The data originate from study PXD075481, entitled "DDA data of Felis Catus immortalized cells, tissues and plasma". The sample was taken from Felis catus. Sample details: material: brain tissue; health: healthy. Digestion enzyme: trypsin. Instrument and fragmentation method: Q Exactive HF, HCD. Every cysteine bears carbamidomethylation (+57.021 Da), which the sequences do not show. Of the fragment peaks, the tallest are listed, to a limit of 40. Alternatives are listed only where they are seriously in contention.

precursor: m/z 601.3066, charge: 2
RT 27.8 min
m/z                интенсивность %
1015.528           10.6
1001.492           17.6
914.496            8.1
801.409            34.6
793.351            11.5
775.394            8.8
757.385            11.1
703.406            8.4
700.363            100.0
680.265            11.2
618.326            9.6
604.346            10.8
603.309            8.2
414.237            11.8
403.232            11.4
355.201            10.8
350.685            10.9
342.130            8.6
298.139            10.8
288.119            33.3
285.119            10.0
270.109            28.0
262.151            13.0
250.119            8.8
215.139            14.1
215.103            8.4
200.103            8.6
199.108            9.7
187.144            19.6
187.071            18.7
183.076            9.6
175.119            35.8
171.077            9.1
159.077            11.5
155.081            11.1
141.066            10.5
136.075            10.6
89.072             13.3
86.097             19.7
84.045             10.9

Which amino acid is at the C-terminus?
R, that is, arginine.

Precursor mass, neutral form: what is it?
1200.599 Da [(m/z − 1.00728) × 2].

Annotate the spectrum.
700.363 y6, 175.119 y1, 801.409 y7, 288.119 b3, 270.109 b3-H2O, 86.097 L/I immonium, 187.144 TL-CO internal, 187.071 b2, 215.139 TL internal, 159.077 a2, 403.232 y3, 350.685 y6^2+, 84.045 E-H2O immonium, 298.139 PAE internal, 199.108 TP internal, 603.309 y5, 914.496 y8

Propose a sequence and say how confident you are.
1. ADTLTPAEVER, 0.99